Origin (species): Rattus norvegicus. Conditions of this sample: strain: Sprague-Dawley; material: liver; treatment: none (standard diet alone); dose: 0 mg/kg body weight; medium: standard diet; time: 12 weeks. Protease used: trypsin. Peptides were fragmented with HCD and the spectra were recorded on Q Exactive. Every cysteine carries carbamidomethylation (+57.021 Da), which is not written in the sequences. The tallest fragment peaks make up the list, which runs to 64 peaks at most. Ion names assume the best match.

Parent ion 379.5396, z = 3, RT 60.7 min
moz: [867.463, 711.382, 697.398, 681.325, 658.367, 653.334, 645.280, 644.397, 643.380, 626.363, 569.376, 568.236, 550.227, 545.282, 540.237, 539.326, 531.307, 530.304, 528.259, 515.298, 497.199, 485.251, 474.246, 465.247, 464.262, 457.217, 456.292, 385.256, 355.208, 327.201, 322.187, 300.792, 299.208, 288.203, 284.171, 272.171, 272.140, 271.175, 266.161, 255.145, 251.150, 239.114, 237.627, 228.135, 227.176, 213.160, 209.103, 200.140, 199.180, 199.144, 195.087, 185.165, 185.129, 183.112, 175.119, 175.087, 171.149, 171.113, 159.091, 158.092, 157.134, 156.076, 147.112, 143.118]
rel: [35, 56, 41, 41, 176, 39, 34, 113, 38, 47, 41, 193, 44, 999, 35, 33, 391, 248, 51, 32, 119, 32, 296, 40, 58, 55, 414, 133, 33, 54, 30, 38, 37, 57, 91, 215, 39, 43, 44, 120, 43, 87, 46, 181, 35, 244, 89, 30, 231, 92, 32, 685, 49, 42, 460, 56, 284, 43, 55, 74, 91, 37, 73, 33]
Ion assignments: 175.119 [y1 +R]; 272.171 [y2 +P]; 385.256 [y3 +L]; 456.292 [y4 +A]; 569.376 [y5 +L]; 239.114 [b2 +HT]; 497.199 [b4 +EE]; 568.236 [b5 +A]; 681.325 [b6 +L]; 158.092 [y1-NH3]; 255.145 [y2-NH3]; 550.227 [b5-H2O]
Call: HTEEALALPR
Reliability: 99%
Other candidates: none in contention
Modifications: none | Elemental formula: C49H81N15O16 | Precursor mass error: -1.4 ppm | Share of listed intensity explained: 25% | Backbone bonds with an ion: 7 of 9 | Source protein: Bifunctional epoxide hydrolase 2 (Ephx2, P80299) | Location: 25-34 | Organism: Rattus norvegicus | Observed mass: 1135.597 Da | Residues whose order the peaks leave open: H1-T2